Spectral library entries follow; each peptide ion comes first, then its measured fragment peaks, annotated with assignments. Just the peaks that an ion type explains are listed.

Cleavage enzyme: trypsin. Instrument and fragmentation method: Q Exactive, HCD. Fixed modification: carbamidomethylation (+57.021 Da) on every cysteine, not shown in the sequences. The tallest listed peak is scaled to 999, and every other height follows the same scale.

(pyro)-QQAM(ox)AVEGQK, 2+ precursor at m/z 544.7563
<peaks>
129.102 ... 999 [y1-H2O]
147.112 ... 935 [y1]
311.133 ... 841 [b3]
240.097 ... 772 [b2]
286.139 ... 695 [internal-VEG]
631.341 ... 613 [y6]
458.169 ... 582 [b4]
130.086 ... 474 [y1-NH3]
461.238 ... 466 [y4]
332.192 ... 428 [y3]
560.301 ... 273 [y5]
443.220 ... 243 [y4-H2O]
</peaks>
Match confidence: confident

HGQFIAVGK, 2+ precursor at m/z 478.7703
<peaks>
110.071 ... 999 [imm(H)]
129.102 ... 854 [y1-H2O]
204.134 ... 770 [y2]
147.113 ... 457 [y1]
130.087 ... 342 [y1-NH3]
654.337 ... 325 [b6]
120.081 ... 279 [imm(F)]
470.218 ... 266 [b4]
186.123 ... 215 [y2-H2O]
</peaks>
Match confidence: confident

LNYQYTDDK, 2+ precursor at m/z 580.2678
<peaks>
228.134 ... 999 [b2]
136.075 ... 962 [imm(Y)]
641.276 ... 934 [y5]
262.139 ... 899 [y2]
478.214 ... 620 [y4]
211.107 ... 540 [b2-NH3]
932.396 ... 509 [y7]
292.128 ... 474 [internal-YQ]
147.112 ... 387 [y1]
377.165 ... 378 [y3]
129.102 ... 348 [y1-H2O]
752.310 ... 345 [y6-NH3]
200.139 ... 229 [a2]
769.335 ... 227 [y6]
391.201 ... 206 [b3]
1046.444 ... 205 [y8]
250.118 ... 204 [internal-NY-CO]
130.086 ... 164 [y1-NH3]
406.171 ... 136 [internal-NYQ]
495.169 ... 132 [internal-YTDD]
751.321 ... 112 [y6-H2O]
1029.406 ... 95 [y8-NH3]
332.108 ... 93 [internal-TDD]
278.112 ... 93 [internal-NY]
374.170 ... 83 [b3-NH3]
</peaks>
Match confidence: confident

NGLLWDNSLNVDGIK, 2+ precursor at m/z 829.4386
<peaks>
285.155 ... 999 [b3]
172.071 ... 472 [b2]
1074.538 ... 259 [y10]
1260.618 ... 257 [y11]
257.160 ... 177 [a3]
159.091 ... 170 [imm(W)]
959.516 ... 152 [y9]
317.218 ... 137 [y3]
1373.708 ... 131 [y12]
645.356 ... 126 [y6]
147.113 ... 117 [y1]
432.244 ... 116 [y4]
268.128 ... 101 [b3-NH3]
845.477 ... 95 [y8]
531.316 ... 85 [y5]
144.076 ... 76 [a2]
398.236 ... 74 [b4]
129.102 ... 70 [y1-H2O]
267.145 ... 70 [b3-H2O]
272.174 ... 64 [internal-LW-CO]
758.431 ... 64 [y7]
130.086 ... 59 [y1-NH3]
214.118 ... 57 [internal-NV]
300.169 ... 54 [internal-LW]
1057.505 ... 49 [y10-NH3]
228.133 ... 47 [internal-LN]
201.123 ... 45 [internal-SL]
</peaks>
Match confidence: fairly confident